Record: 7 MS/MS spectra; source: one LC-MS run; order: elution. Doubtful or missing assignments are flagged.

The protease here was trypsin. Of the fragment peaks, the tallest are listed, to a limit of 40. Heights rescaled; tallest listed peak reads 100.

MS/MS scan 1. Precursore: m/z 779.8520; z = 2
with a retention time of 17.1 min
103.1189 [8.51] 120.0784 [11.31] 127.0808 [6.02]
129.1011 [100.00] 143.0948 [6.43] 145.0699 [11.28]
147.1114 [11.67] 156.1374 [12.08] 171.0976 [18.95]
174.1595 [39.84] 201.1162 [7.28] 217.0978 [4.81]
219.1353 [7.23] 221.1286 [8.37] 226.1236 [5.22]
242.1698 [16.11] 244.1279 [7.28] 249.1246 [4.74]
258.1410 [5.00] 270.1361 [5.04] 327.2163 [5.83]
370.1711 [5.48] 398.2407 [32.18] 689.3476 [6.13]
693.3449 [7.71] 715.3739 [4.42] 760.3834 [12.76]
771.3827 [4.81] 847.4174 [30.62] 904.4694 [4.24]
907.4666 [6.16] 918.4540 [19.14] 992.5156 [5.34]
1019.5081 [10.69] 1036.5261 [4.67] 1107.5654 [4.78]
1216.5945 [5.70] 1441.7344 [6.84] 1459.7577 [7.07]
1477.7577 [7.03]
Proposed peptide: no reliable match

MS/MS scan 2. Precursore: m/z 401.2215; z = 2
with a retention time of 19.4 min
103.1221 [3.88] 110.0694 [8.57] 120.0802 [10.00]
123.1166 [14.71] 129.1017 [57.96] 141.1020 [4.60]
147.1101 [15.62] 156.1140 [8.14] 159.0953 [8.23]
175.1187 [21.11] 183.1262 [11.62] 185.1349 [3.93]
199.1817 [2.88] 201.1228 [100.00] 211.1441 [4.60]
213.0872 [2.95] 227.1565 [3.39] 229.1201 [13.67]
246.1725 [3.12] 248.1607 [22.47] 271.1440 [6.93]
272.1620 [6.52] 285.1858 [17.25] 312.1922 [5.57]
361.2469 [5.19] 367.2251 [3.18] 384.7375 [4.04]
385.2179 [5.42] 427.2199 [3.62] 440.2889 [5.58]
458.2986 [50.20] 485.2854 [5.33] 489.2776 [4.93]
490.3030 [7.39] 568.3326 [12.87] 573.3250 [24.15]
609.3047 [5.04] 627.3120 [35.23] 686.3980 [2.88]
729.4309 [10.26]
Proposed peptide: DLDPLTK
Estimated confidence: 95%
Modified residues: none
Theoretical neutral mass: 800.4280 Da
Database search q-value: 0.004
Annotation: 147.11 [y1], 248.16 [y2], 361.25 [y3], 458.30 [y4], 573.33 [y5], 686.40 [y6], 229.12 [b2], 129.10 [y1-H2O], 440.29 [y4-H2O], 201.12 [a2], 211.14 [int(PL)], 213.09 [int(DP)], 312.19 [int(PLT)], 427.22 [int(DPLT)]

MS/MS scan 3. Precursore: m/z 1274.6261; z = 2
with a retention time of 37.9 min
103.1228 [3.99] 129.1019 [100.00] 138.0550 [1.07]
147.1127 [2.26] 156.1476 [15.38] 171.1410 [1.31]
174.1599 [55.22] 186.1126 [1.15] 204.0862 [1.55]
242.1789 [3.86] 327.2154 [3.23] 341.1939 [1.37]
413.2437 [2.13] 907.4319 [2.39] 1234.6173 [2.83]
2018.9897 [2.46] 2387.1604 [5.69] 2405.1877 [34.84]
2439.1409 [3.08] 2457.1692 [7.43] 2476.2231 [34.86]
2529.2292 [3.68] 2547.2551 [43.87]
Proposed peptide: unknown

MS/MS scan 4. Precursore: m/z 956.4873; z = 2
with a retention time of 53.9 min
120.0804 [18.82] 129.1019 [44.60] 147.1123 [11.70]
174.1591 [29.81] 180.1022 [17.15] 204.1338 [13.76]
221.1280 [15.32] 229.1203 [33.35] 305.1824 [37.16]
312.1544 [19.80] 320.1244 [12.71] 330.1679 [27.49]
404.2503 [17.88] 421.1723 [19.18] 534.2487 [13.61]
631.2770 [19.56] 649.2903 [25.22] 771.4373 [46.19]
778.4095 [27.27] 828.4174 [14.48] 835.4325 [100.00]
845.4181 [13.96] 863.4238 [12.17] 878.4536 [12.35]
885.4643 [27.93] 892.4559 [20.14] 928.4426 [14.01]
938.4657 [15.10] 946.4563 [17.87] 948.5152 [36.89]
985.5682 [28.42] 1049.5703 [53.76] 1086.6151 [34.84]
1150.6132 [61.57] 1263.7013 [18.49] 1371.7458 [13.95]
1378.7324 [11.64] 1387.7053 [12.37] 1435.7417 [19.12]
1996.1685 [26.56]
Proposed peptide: IDTFGDLTTIGGAM[Oxidation]VVTGK
Estimated confidence: 99%
Modified residues: oxidation on M14
Theoretical neutral mass: 1910.9659 Da
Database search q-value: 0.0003
Annotation: 147.11 [y1], 204.13 [y2], 305.18 [y3], 404.25 [y4], 778.41 [y8], 835.43 [y9], 948.52 [y10], 1049.57 [y11], 1150.61 [y12], 1263.70 [y13], 1378.73 [y14], 1435.74 [y15], 229.12 [b2], 330.17 [b3], 534.25 [b5], 649.29 [b6], 863.42 [b8], 129.10 [y1-H2O], 771.44 [y9-CH4SO], 985.57 [y11-CH4SO], 1086.62 [y12-CH4SO], 1371.75 [y15-CH4SO], 312.15 [b3-H2O], 631.28 [b6-H2O], 845.42 [b8-H2O], 946.46 [b9-H2O], 320.12 [int(FGD)], 421.17 [int(DTFG)], 120.08 [imm. F]

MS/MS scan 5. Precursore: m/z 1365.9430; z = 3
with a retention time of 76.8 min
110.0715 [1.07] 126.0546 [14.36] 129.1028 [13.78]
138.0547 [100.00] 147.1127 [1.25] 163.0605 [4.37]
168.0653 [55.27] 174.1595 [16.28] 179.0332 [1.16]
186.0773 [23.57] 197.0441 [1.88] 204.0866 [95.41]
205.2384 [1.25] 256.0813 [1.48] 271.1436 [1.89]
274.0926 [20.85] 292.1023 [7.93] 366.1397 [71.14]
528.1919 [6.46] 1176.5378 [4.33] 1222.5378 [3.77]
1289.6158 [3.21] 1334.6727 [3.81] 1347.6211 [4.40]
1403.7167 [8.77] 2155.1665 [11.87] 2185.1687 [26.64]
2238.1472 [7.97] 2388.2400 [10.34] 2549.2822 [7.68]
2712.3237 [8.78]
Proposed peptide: unassigned

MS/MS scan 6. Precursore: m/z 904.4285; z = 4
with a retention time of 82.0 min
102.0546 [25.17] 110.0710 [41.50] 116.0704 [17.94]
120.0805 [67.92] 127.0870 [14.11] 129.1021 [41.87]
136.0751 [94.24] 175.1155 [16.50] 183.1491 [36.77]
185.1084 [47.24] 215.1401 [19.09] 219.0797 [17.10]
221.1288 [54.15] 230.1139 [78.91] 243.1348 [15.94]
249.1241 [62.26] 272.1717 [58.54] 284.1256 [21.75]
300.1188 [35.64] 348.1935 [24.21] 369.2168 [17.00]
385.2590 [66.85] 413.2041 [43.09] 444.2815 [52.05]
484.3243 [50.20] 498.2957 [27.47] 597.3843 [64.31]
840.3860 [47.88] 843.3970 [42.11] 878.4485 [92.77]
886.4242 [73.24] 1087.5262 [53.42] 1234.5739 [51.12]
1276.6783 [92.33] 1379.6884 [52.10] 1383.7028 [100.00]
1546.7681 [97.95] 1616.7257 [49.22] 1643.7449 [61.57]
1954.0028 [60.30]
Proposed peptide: unidentified

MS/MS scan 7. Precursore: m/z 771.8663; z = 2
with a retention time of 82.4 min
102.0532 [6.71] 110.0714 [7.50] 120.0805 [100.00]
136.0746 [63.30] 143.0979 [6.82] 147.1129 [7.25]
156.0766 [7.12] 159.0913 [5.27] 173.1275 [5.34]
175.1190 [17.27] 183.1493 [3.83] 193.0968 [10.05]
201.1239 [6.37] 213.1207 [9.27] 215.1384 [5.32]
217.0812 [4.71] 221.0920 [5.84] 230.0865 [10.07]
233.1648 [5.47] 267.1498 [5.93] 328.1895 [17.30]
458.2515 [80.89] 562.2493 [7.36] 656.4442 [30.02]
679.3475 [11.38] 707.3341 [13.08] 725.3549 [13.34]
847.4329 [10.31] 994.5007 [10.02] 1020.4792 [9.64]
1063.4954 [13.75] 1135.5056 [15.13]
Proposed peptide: no peptide assigned